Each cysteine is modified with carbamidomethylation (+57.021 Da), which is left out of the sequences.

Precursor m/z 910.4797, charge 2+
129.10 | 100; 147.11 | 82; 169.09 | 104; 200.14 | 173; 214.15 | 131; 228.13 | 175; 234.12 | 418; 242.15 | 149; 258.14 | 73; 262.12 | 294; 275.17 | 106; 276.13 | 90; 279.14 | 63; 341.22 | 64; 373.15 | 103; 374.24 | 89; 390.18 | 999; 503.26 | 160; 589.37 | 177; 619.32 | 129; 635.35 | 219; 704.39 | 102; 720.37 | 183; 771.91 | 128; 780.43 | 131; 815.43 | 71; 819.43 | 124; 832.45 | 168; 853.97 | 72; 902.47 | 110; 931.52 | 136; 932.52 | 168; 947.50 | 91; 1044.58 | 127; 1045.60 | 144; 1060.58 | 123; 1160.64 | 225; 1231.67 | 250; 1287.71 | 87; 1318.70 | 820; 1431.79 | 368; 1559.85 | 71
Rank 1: NFQISADLVQDSKVQK, very high
Molecular formula: C79H130N22O27
Monoisotopic mass: 1818.9476 Da
Bonds covered: 10 of 15
Residues the ladder does not order: N1-F2, S5-L8, S12-K13
Fragment assignments:
y1	147.11
y2	275.17
y3	374.24
y5	589.37
y6	704.39
y7	832.45
y8	931.52
b2	262.12
b3	390.18
b4	503.26
y1-H2O	129.10
y2-NH3	258.14
y7-NH3	815.43
b3-NH3	373.15
a2	234.12
internal LVQ	341.22

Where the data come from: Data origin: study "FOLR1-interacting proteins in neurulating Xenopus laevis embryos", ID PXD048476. Organism of origin: Xenopus laevis. Protein digestion was performed with trypsin. The measurements were made on Q Exactive.